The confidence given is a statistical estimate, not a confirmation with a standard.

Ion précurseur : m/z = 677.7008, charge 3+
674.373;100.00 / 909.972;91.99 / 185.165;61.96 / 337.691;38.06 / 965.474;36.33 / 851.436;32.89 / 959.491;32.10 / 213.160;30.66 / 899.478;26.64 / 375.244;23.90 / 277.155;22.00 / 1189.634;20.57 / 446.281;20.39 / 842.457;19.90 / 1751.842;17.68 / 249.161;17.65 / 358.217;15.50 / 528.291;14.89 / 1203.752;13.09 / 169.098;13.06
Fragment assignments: int. PA (169.098) | a2 (185.165) | b2 (213.160) | y6++ (337.691) | y3-NH3 (358.217) | y3 (375.244) | y4 (446.281) | y6 (674.373) | y8 (842.457) | y9 (899.478) | y18++ (909.972) | y19++ (959.491) | b12 (1189.634)
Top hit: IVAER[+6.0201]PGTNSTGPAPMAPPR[+6.0201] [90%]
Modifications: a heavy SILAC label on R5 and a heavy SILAC label on R20
Calculated mass: 2030.0770 Da
Mass error: +1.8 ppm
Intensity explained: 76%
Bonds covered: 7 of 19
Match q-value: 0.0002
From protein: Transcription intermediary factor 1-beta (TRIM28, Q13263)
Location: 408-427
Organism: Homo sapiens
Neutral mass: 2030.081 Da
Order taken from the database: A3-T11, P13-A14, P15-M16, P18-R20

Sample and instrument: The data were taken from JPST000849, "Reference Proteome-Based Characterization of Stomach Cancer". The sample was prepared from Homo sapiens. Sample details: strain: MKN-45; material: cells; health: stomach cancer; fraction: fraction 7. Digestion protease: trypsin. The peptide ions were fragmented by HCD; the mass spectrometer was Q Exactive.